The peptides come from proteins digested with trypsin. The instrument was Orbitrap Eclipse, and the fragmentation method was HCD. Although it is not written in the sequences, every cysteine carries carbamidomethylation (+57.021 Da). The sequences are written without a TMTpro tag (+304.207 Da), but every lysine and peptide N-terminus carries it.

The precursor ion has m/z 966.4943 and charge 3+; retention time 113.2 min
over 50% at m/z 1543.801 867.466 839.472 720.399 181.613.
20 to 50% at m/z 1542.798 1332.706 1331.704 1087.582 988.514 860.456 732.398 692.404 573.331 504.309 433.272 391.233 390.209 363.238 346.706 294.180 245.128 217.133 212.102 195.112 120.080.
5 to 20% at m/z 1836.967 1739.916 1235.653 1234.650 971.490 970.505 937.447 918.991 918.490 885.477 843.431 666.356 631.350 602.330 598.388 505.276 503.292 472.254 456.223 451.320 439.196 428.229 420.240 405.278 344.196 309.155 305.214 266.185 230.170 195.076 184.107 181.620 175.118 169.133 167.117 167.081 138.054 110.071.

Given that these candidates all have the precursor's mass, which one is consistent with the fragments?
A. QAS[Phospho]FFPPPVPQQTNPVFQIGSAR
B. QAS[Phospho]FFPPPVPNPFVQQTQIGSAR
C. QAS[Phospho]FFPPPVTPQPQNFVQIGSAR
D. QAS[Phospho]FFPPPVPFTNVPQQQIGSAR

Candidate B, QAS[Phospho]FFPPPVPNPFVQQTQIGSAR. Match counts for b and y ions: 8 for A, 15 for B, 8 for C and 8 for D.

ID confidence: 99%
Explained peaks: immonium F = 120.080 | internal PP-28 = 167.117 | y1 = 175.118 | internal PN-28 = 184.107 | internal PP = 195.112 | internal PN = 212.102 | internal FP-28 = 217.133 | internal FP = 245.128 | internal PPV = 294.180 | whole tag = 305.214 | internal PNP = 309.155 | internal PFV = 344.196 | y4 = 390.209 | internal PPPV = 391.233 | a1 = 405.278 | b1 = 433.272 | internal PNPF = 456.223 | internal PFVQ = 472.254 | y5 = 503.292 | b2 = 504.309 | internal PPVPN = 505.276 | b3-98 = 573.331 | internal PPPVPN = 602.330 | y6 = 631.350 | y12^2 = 666.356 | b4-98 = 720.399 | y7 = 732.398 | y8-17 = 843.431 | y8 = 860.456 | b5-98 = 867.466 | y17^2 = 918.490 | y17^2 M+1 = 918.991 | y9-18 = 970.505 | y9-17 = 971.490 | y9 = 988.514 | y10 = 1087.582 | y11 = 1234.650 | y11 M+1 = 1235.653 | y12 = 1331.704 | y12 M+1 = 1332.706 | y14 = 1542.798 | y14 M+1 = 1543.801